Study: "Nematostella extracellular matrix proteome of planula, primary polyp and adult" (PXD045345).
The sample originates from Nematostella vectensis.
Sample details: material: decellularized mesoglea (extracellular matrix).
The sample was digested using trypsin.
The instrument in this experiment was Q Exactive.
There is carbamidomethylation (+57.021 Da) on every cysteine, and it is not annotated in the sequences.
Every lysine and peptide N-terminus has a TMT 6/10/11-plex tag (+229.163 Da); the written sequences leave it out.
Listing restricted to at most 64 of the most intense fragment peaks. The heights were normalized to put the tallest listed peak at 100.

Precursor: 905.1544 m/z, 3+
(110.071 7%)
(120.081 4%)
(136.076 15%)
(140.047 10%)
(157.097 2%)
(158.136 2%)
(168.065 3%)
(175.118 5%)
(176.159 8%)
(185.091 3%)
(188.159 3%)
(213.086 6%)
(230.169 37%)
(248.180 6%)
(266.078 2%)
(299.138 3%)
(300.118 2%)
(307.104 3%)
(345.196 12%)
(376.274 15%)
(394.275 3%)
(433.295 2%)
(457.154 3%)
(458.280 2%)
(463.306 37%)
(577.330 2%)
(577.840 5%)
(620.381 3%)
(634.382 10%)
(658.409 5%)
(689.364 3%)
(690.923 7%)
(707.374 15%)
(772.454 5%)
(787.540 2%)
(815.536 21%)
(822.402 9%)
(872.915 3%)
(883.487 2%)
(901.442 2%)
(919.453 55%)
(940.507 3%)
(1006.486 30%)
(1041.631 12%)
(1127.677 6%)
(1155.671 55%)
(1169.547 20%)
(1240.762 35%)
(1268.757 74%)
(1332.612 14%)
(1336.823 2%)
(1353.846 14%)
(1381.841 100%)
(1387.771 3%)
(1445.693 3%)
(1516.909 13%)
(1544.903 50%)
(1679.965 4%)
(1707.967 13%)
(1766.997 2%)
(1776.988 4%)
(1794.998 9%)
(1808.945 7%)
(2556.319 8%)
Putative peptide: DLKPENLLYYSPDEDSK [0.99]
Mods: only the fixed ones; Chemical formula: C114[13C]12H196N23[15N]3O39; Calculated mass: 2712.4467 Da; Precursor mass error: -1.9 ppm; Backbone bonds with an ion: 15 of 16; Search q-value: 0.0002; Species: Nematostella vectensis
Matched peaks:
immonium Y: 136.076
internal SP-CO: 157.097
internal SP: 185.091
internal PD: 213.086
intact tag: 230.169
internal SPD: 300.118
b1: 345.196
y1: 376.274
internal PDED: 457.154
b2: 458.280
y2: 463.306
y4-H2O: 689.364
y4: 707.374
a3: 787.540
b3: 815.536
y5: 822.402
y13++: 901.442
y6: 919.453
y7: 1006.486
b5: 1041.631
a6: 1127.677
b6: 1155.671
y8: 1169.547
a7: 1240.762
b7: 1268.757
y9: 1332.612
a8: 1353.846
b8: 1381.841
y10: 1445.693
a9: 1516.909
b9: 1544.903
a10: 1679.965
b10: 1707.967
a11: 1766.997
b11-H2O: 1776.988
b11: 1794.998